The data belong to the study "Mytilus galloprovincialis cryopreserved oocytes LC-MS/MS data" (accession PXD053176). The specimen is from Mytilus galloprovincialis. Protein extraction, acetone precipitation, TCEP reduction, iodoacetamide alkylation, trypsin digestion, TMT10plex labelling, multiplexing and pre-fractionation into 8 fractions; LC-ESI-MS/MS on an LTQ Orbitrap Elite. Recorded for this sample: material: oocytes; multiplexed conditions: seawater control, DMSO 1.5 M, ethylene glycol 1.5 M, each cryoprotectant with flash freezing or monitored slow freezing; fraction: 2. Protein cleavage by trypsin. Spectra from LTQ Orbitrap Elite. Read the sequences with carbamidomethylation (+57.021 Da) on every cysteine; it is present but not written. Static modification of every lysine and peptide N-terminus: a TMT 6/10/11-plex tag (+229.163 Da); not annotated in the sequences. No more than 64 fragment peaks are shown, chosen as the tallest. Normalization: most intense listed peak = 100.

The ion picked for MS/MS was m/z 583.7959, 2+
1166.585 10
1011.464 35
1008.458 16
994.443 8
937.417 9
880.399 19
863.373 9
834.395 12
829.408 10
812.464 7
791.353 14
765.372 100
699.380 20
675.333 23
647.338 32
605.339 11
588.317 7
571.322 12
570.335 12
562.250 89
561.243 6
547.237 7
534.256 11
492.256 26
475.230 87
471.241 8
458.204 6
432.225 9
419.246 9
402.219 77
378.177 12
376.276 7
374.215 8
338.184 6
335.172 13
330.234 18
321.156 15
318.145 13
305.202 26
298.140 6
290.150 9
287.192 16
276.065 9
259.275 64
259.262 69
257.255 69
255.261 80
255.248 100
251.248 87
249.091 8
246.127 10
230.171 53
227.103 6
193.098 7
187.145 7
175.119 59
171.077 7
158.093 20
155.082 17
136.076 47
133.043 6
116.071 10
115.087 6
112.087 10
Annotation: 765.372 is y6 | 562.250 is b3 | 475.230 is y4-NH3 | 402.219 is b2 | 175.119 is y1 | 230.171 is tag ion | 136.076 is imm(Y) | 647.338 is a4 | 492.256 is y4 | 675.333 is b4 | 158.093 is y1-NH3 | 880.399 is y7 | 155.082 is int(PG) | 287.192 is b1 | 321.156 is y2-NH3 | 318.145 is int(PGY) | 378.177 is y3-NH3 | 605.339 is y5 | 534.256 is a3 | 1166.585 is parent | 112.087 is imm(R-NH3) | 829.408 is b6 | 276.065 is int(N[Deamidated]C) | 863.373 is y7-NH3 | 588.317 is y5-NH3 | 133.043 is imm(C(cam)) | 338.184 is y2
Suggested sequence: GN[Deamidated]CLPGYR
Match confidence: 0.99
Modifications: deamidation on N2
Formula: C47[13C]4H80N13[15N]O15S
Calculated mass: 1165.5753 Da
Intensity explained: 50%
Bonds covered: 6 of 7
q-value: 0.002
Protein: Uncharacterized protein (MGAL_10B058600, A0A8B6F3H4)
Location: 1306-1313
Precursor neutral mass: 1165.577 Da
Order not shown by the fragments: P5-G6